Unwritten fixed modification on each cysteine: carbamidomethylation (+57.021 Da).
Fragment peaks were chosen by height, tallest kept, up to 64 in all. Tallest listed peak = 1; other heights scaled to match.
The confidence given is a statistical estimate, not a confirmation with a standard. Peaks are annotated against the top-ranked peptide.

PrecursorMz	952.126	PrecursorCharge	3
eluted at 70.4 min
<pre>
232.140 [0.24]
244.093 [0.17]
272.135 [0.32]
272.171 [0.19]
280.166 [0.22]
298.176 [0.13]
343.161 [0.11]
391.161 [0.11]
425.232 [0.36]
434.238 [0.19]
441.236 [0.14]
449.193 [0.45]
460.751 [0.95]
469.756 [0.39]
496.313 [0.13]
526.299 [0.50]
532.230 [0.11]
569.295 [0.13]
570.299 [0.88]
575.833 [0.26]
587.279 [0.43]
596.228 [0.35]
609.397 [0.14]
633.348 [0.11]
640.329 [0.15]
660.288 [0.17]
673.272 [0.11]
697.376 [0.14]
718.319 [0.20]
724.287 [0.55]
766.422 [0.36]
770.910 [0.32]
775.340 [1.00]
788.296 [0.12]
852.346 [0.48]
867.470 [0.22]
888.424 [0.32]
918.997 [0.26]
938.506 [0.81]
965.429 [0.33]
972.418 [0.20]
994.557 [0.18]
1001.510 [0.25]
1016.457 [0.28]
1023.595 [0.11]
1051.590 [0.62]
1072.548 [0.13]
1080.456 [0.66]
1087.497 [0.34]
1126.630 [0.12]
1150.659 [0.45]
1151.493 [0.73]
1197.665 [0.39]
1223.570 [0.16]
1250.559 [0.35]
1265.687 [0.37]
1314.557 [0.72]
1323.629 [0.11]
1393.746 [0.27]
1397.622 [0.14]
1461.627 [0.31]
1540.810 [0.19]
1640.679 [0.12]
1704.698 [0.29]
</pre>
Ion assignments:
232.140  y2 +GR
449.193  y4 +GC
596.228  y5 +M(ox)
724.287  y6 +Q
852.346  y7 +Q
965.429  y8 +L
1080.456  y9 +D
1151.493  y10 +A
1314.557  y11 +Y
1461.627  y12 +F
1704.698  y14 +DQ
272.135  b2 +RN(deam)
570.299  b6
766.422  b8 +PV
867.470  b9 +T
434.238  b9^2
938.506  b10 +A
469.756  b10^2
1051.590  b11 +L
526.299  b11^2
1150.659  b12 +V
575.833  b12^2
1265.687  b13 +D
633.348  b13^2
1393.746  b14 +Q
697.376  b14^2
1540.810  b15 +F
770.910  b15^2
532.230  y5-CH4SO
660.288  y6-CH4SO
1016.457  y9-CH4SO
1087.497  y10-CH4SO
1250.559  y11-CH4SO
1397.622  y12-CH4SO
425.232  b9-H2O^2
460.751  b10-H2O^2
1023.595  a11
244.093  int(DQ)
280.166  int(PVT-H2O)
298.176  int(PVT)
343.161  int(VDQ)
391.161  int(DQF)
Proposed sequence: RN(deam)GAGLPVTALVDQFYADLQQM(ox)GCGR
How sure: 0.95
Formula: C121H192N36O40S2; Explained intensity: 75%; Protein match: 3-Hydroxyisobutyrate dehydrogenase (H16_B1657, Q0K0N2); Measured neutral mass: 2853.356 Da; Residues whose order the peaks leave open: R1-N2, G3-L6, P7-V8, G23-C24, G25-R26

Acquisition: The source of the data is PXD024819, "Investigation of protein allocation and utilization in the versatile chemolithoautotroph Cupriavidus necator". The sample originates from Cupriavidus necator H16. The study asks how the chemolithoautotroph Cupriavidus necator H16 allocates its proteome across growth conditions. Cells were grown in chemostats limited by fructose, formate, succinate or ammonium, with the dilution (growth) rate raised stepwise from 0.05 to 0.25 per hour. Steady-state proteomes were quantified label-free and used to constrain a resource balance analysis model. Experimental condition: strain: H16 (DSM 428); genome: GCA_000009285.2; material: whole cells; setting: chemostat steady state; medium: minimal medium, ammonium limitation (fructose carbon source); dilution rate: 0.25 per hour. Digestion enzyme: trypsin. The instrument in this experiment was Q Exactive HF; ions were fragmented by HCD.